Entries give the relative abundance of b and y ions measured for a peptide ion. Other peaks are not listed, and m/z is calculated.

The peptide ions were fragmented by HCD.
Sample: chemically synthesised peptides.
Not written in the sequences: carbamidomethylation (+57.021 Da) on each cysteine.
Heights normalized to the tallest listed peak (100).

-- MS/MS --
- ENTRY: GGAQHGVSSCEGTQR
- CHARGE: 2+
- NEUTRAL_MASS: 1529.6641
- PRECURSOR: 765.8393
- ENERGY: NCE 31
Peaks
	1080.474 : 100 <y(10)>
	609.270 : 69 <y(11)²⁺>
	924.384 : 59 <y(8)>
	1217.533 : 32 <y(11)>
	451.205 : 29 <b(5)>
	1023.452 : 25 <y(9)>
	607.295 : 24 <b(7)>
	508.226 : 15 <b(6)>
	461.247 : 13 <y(4)>
	837.352 : 12 <y(7)>
	175.119 : 10 <y(1)>
	186.087 : 9 <b(3)>
	708.818 : 8 <y(13)²⁺>
	694.327 : 7 <b(8)>
	1070.432 : 4 <b(11)>
	314.146 : 3 <b(4)>
	590.289 : 3 <y(5)>
	673.299 : 3 <y(12)²⁺>
	750.320 : 3 <y(6)>
	303.178 : 2 <y(2)>

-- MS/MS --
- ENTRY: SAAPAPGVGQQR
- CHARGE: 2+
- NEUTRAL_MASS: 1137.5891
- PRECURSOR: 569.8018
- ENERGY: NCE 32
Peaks
	371.204 : 100 <y(7)²⁺>
	741.400 : 87 <y(7)>
	909.490 : 40 <y(9)>
	159.076 : 21 <b(2)>
	455.249 : 20 <y(9)²⁺>
	812.437 : 14 <y(8)>
	488.258 : 12 <y(4)>
	644.347 : 11 <y(6)>
	230.114 : 8 <b(3)>
	490.767 : 8 <y(10)²⁺>
	406.722 : 7 <y(8)²⁺>
	327.166 : 6 <b(4)>
	398.203 : 4 <b(5)>
	587.326 : 4 <y(5)>
	980.527 : 3 <y(10)>
	175.119 : 2 <y(1)>

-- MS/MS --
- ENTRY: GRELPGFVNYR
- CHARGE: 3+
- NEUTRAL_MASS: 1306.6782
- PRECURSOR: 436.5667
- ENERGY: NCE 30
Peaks
	452.225 : 100 <y(3)>
	610.331 : 80 <b(6)>
	551.294 : 77 <y(4)>
	757.399 : 47 <b(7)>
	456.257 : 40 <b(4)>
	755.383 : 37 <y(6)>
	698.362 : 19 <y(5)>
	343.172 : 17 <b(3)>
	175.119 : 16 <y(1)>
	338.182 : 15 <y(2)>
	379.203 : 8 <b(7)²⁺>
	426.722 : 7 <y(7)²⁺>
	277.158 : 5 <b(5)²⁺>
	305.669 : 5 <b(6)²⁺>
	852.436 : 4 <y(7)>
	276.150 : 3 <y(4)²⁺>
	214.130 : 2 <b(2)>
	349.685 : 1 <y(5)²⁺>

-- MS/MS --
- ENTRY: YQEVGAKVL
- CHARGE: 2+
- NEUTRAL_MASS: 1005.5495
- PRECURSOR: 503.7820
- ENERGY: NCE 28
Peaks
	292.129 : 100 <b(2)>
	715.435 : 96 <y(7)>
	421.172 : 42 <b(3)>
	487.324 : 40 <y(5)>
	586.392 : 36 <y(6)>
	359.265 : 16 <y(3)>
	231.170 : 13 <y(2)>
	132.102 : 11 <y(1)>
	520.240 : 10 <b(4)>
	648.299 : 10 <b(6)>
	875.462 : 10 <b(8)>
	776.394 : 8 <b(7)>
	843.493 : 8 <y(8)>
	438.235 : 7 <b(8)²⁺>
	422.250 : 6 <y(8)²⁺>
	430.302 : 5 <y(4)>
	388.701 : 3 <b(7)²⁺>
	293.700 : 2 <y(6)²⁺>
	577.262 : 2 <b(5)>